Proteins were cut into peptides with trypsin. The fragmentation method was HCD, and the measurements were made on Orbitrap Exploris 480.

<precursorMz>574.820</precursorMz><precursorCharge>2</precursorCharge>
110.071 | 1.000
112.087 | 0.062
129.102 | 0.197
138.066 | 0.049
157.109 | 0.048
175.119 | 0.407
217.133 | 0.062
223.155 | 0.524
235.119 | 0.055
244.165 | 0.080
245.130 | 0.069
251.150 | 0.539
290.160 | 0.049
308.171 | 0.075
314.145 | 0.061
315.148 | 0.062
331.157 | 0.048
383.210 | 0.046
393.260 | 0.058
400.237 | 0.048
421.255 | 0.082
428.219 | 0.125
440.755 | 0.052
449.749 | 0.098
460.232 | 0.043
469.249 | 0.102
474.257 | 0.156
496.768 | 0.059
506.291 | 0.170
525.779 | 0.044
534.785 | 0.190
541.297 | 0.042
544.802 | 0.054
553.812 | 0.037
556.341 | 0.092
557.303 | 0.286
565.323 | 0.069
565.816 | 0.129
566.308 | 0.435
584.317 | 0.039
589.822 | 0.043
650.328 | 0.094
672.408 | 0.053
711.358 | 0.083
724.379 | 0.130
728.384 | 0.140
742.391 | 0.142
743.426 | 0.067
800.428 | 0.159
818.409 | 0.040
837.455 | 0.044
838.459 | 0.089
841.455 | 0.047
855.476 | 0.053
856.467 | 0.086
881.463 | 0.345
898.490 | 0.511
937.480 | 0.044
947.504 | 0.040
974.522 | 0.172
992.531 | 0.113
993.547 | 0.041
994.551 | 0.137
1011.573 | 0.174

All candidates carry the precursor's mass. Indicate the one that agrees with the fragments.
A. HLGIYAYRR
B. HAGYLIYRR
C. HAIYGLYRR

Option A. Matched b and y ions: 12 for A, 5 for B and 5 for C.

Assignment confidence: high
Fragment matches:
110.07: immonium H
112.09: immonium R-NH3
157.11: y1-H2O
175.12: y1
223.16: a2
251.15: b2
290.16: b3-H2O
308.17: b3
393.26: a4
421.26: b4
449.75: y7²⁺
506.29: y8²⁺
565.32: y4
565.82: p-H2O²⁺
566.31: p-NH3²⁺
584.32: b5
711.36: y5-NH3
728.38: y5
881.46: y7-NH3
898.49: y7
974.52: b8
994.55: y8-NH3
1011.57: y8